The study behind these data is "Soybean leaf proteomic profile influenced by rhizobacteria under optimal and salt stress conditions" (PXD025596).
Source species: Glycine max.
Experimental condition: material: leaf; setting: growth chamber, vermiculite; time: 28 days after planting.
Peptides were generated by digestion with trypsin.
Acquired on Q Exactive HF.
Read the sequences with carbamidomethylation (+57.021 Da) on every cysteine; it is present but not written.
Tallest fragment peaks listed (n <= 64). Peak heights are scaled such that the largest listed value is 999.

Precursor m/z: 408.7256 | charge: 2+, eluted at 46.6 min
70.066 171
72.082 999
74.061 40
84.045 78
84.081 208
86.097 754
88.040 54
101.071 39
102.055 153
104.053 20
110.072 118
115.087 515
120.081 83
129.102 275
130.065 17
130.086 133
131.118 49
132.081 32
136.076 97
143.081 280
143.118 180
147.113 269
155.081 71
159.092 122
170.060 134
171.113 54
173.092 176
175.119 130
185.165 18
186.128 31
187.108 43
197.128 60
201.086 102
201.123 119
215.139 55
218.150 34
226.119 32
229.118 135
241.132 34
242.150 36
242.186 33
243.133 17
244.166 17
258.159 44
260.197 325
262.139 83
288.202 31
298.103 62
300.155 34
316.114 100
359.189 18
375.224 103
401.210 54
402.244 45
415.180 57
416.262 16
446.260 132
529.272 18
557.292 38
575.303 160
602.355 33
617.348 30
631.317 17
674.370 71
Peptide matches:
1. AAVEADLK, probability 0.99
Modified residues: none
Molecular formula: C35H61N9O13
Theoretical neutral mass: 815.4389 Da
Error: -2.7 ppm
Intensity explained: 75%
Residues the ladder does not order: none
Peak identities: {"imm. V": 72.082, "imm. E-H2O": 84.045, "imm. K-NH3": 84.081, "imm. L/I": 86.097, "imm. D": 88.040, "imm. E": 102.055, "a2": 115.087, "y1-H2O": 129.102, "y1-NH3": 130.086, "b2": 143.081, "int. AV-CO": 143.118, "y1": 147.113, "int. AV": 171.113, "int. EA-CO": 173.092, "int. EA": 201.086, "int. VE-CO": 201.123, "int. VE": 229.118, "b3": 242.150, "y2-H2O": 242.186, "y2": 260.197, "int. EAD-H2O": 298.103, "int. AVE": 300.155, "int. EAD": 316.114, "y3": 375.224, "int. VEAD": 415.180, "y4": 446.260, "y5-H2O": 557.292, "y5": 575.303, "y6": 674.370}